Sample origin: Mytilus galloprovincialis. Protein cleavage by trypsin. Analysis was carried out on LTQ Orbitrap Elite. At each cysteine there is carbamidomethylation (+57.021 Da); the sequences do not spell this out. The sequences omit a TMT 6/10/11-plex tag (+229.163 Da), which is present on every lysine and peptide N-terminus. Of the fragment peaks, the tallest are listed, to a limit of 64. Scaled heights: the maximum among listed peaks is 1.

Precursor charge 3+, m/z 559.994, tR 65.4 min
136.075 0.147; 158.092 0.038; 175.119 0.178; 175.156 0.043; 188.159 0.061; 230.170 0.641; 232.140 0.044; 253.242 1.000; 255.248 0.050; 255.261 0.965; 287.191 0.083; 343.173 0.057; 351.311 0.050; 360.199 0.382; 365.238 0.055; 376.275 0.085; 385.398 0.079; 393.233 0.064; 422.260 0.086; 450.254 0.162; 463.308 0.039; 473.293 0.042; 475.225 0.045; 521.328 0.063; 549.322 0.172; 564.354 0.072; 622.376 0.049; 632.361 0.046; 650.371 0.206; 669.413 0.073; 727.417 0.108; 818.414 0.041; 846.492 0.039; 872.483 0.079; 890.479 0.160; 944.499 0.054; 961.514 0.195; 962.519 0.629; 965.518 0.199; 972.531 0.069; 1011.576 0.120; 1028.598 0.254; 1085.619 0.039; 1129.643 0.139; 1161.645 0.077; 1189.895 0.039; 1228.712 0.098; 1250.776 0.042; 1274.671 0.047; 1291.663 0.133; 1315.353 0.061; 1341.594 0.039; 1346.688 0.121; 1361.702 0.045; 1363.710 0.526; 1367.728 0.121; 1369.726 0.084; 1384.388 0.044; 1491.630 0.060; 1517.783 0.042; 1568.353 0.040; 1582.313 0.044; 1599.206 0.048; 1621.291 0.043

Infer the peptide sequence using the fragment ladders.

For precursor m/z 559.994 and charge 3+: neutral mass 1676.960 Da.

y-ion ladder, read starting at the C-terminus, from H2O plus a proton (19.018):
y1 175.119: +156.101 = R
y2 232.140: +57.021 = G
y3 360.199: +128.059 = Q
y4 475.225: +115.026 = D
y? 1028.598: +553.373 = an unassigned stretch
y? 1129.643: +101.045 = T
y? 1228.712: +99.069 = V
Step from the final y ion to the whole peptide (MH+): 449.26 = a gap, perhaps G + Y, after taking off the terminal +229.16

b series | from N-terminus | start H+ (1.007):
b1 287.191: +286.184 = G with the terminal +229.16
b2 450.254: +163.063 = Y
b3 549.322: +99.068 = V
b4 650.371: +101.049 = T
b6 846.492: +196.121 = a gap, perhaps P + V

Given the precursor mass, the b ion at 846.492 and the y ion at 475.225 break bonds that are 357.26 apart: K(+229.16)

These steps get as far as GYVT[gap 196.121]KDQGR, leaving the gaps open.

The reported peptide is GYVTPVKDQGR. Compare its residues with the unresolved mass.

- PV: calculated 196.121, observed 196.121
Calculated mass 1676.962 Da; observed 1676.960 Da.

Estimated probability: 0.99
Assignments:
230.170 → tag ion
360.199 → y3
1028.598 → y7
650.371 → b4
175.119 → y1
549.322 → b3
450.254 → b2
136.075 → Imm-Y
1129.643 → y8
1011.576 → y7-NH3
1228.712 → y9
422.260 → a2
287.191 → b1
669.413 → internal PVKD
521.328 → a3
343.173 → y3-NH3
622.376 → a4
632.361 → b4-H2O
475.225 → y4
232.140 → y2
846.492 → b6
158.092 → y1-NH3